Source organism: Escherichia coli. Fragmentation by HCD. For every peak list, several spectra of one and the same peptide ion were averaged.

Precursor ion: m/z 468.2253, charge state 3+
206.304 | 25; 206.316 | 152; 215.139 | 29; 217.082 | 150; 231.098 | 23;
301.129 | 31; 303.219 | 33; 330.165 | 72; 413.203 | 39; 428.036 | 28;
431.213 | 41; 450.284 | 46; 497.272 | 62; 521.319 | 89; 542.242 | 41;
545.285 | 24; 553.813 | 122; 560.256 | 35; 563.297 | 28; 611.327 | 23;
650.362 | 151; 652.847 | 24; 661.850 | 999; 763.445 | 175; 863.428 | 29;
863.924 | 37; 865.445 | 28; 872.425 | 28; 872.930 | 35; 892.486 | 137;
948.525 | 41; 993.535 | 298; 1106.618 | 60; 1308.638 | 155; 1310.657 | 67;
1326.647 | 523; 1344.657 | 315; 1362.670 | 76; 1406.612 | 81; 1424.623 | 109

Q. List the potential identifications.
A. T(ph)DITELEAFRK, near certain, 99%

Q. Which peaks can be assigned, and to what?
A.
y3 +FRK	450.28
y4 +A	521.32
y5 +E	650.36
y6 +L	763.45
y7 +E	892.49
y8 +T	993.54
y8(2+)	497.27
y9 +I	1106.62
y9(2+)	553.81
y10(2+) +D	611.33
b4-H3PO4	413.20
b5-H3PO4	542.24
internal DIT	330.17

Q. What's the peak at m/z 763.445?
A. m/z: 763.445 | Ion: y6 | Description: the last 6 residues (LEAFRK), charge 1+

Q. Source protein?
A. Dihydrolipoyllysine-residue acetyltransferase component of pyruvate dehydrogenase complex (aceF, P06959), residues 432 to 442.

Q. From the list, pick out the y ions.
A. y3, y4, y5, y6, y7, y8, y9 and y10.